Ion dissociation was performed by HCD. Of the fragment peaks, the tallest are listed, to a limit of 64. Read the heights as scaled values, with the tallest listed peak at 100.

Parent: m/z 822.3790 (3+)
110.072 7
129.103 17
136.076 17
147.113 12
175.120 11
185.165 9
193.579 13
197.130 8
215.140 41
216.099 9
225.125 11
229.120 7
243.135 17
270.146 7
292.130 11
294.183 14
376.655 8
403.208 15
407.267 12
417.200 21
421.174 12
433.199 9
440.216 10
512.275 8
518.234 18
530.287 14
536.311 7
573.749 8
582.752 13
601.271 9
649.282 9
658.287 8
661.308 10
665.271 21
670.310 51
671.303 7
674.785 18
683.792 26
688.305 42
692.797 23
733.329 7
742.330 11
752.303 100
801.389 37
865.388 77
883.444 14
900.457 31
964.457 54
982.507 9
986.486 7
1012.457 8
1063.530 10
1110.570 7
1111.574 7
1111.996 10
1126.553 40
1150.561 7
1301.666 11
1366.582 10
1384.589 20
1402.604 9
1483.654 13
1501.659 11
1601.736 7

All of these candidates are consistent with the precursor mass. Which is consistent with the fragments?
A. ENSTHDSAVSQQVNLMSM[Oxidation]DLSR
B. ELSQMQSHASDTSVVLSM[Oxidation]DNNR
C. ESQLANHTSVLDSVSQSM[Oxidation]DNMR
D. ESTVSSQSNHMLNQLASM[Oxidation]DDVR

B fits best.

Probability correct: 99%
Peak identities: y1 175.120, y3 403.208, y4 518.234, y5 665.271, y6 752.303, y6++ 376.655, y7 865.388, y7++ 433.199, y8 964.457, y9 1063.530, y10 1150.561, y20++ 1111.996, b2 243.135, b9 1012.457, b12++ 658.287, b13 1402.604, b14 1501.659, y5-CH4SO 601.271, y6-CH4SO 688.305, y7-CH4SO 801.389, y8-CH4SO 900.457, b2-H2O 225.125, b4-H2O 440.216, b12-H2O++ 649.282, b13-H2O 1384.589, b13-H2O++ 692.797, b14-H2O 1483.654, b14-H2O++ 742.330, a2 215.140, SQ internal 216.099, immonium H 110.072